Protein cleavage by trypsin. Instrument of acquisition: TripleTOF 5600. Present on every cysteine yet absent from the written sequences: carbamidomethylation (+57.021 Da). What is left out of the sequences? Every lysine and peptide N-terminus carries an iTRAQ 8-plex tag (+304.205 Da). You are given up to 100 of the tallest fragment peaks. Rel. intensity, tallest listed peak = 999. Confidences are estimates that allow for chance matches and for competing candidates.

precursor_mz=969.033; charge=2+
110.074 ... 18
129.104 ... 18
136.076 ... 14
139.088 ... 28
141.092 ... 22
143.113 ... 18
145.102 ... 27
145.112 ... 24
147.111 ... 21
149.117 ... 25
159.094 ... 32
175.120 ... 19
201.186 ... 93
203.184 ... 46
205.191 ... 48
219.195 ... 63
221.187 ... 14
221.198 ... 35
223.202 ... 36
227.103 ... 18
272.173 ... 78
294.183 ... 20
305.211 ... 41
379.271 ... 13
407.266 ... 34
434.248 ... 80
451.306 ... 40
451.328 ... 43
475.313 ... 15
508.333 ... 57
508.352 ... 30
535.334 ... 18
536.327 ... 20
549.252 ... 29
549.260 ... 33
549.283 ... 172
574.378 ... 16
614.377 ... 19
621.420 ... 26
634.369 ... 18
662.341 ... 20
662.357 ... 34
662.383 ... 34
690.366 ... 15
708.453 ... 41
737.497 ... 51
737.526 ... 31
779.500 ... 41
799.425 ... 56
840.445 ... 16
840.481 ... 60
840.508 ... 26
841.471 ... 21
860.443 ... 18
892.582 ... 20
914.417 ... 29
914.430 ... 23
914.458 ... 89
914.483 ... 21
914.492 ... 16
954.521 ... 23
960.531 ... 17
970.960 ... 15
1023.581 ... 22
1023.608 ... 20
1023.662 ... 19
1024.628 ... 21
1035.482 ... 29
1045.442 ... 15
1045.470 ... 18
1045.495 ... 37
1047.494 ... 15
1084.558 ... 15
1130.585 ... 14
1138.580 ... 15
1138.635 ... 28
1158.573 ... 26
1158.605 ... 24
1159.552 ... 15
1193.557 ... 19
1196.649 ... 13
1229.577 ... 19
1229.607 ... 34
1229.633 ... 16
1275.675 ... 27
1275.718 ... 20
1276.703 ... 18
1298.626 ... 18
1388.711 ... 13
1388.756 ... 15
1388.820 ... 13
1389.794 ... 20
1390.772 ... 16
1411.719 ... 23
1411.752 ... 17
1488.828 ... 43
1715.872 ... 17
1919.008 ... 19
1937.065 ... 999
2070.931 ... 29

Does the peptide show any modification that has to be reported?
No modification to report.

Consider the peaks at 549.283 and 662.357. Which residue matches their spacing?
Gap 113.074: leucine or isoleucine (L/I), residue mass 113.084.

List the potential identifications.
EDLHDMLASLGK - 99%

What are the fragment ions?
immonium H = 110.074 | whole tag = 305.211 | b1 = 434.248 | y2 = 508.333 | b2 = 549.283 | y3 = 621.420 | a3 = 634.369 | b3 = 662.357 | y4 = 708.453 | y5 = 779.500 | b4 = 799.425 | y6 = 892.582 | b5 = 914.458 | prec-NH3++ = 960.531 | y7 = 1023.608 | b6 = 1045.495 | a7 = 1130.585 | y8 = 1138.635 | b7 = 1158.573 | b8 = 1229.607 | y9 = 1275.718 | b9-H2O = 1298.626 | b10-H2O = 1411.719 | prec = 1937.065

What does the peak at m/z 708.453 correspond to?
m/z 708.453 is due to y4, that is, the last 4 residues (SLGK), charge 1+.

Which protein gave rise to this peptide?
EF-hand domain-containing protein (COX11, A0ABI7WII9), residues 208 to 219; the same sequence is also encoded elsewhere (other genes: 2).

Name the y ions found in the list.
y2, y3, y4, y5, y6, y7, y8 and y9.

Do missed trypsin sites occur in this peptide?
Zero.